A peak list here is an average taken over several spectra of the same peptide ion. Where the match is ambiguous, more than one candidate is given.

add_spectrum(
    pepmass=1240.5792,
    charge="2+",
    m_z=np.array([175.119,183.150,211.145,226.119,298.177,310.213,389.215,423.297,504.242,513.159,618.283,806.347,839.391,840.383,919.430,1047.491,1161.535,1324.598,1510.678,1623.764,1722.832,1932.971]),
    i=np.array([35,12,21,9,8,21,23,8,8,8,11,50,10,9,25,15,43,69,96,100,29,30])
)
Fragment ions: y(1) (175.119) | y(3) (389.215) | y(4) (504.242) | y(5) (618.283) | y(7) (806.347) | y(8) (919.430) | y(9) (1047.491) | y(10) (1161.535) | y(11) (1324.598) | y(12) (1510.678) | y(13) (1623.764) | y(14) (1722.832) | y(16) (1932.971) | b(9)-H2O (839.391) | b(9)-NH3 (840.383) | internal PL-CO (183.150) | internal PL (211.145) | internal SPL (298.177) | internal PLV (310.213) | internal PLVL (423.297)
Call: SNN(+0.98)GSSPLVLWYNQLGMNDVDR (favoured); SN(+0.98)NGSSPLVLWYNQLGMNDVDR (outside chance)
Positional isomers that this scan does not fully resolve.
Taxon: Escherichia coli

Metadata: Sample species: Escherichia coli. Method used for fragmentation: HCD.